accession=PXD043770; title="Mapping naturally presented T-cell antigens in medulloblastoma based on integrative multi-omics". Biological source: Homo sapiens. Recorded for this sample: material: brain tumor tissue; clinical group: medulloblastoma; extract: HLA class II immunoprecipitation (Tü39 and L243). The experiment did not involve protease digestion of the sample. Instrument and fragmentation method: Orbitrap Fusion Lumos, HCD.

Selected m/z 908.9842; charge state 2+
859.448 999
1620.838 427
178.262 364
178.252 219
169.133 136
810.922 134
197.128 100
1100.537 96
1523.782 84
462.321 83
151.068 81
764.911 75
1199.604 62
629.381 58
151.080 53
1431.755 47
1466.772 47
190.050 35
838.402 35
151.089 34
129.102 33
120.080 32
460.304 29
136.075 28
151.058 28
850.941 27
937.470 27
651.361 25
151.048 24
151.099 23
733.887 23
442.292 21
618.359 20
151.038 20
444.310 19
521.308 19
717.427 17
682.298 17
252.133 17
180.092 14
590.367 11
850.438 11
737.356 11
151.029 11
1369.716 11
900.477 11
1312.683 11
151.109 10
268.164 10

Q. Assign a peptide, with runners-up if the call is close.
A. VPPGPGLVYVTRYLDNG (99%)

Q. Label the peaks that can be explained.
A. 136.075: immonium Y, 169.133: a2, 197.128: b2, 252.133: internal-PPG, 268.164: internal-PGL, 521.308: internal-PGPGLV, 590.367: a7, 618.359: b7, 717.427: b8, 733.887: y13 2+, 737.356: y6, 810.922: y15 2+, 838.402: y7, 850.438: y16-H2O 2+, 850.941: y16-NH3 2+, 859.448: y16 2+, 900.477: p-NH3 2+, 937.470: y8, 1100.537: y9, 1199.604: y10, 1312.683: y11, 1369.716: y12, 1466.772: y13, 1523.782: y14, 1620.838: y15

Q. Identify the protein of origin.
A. Alpha-L-iduronidase (IDUA, P35475), residues 463 to 479.

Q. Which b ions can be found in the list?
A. b2, b7 and b8.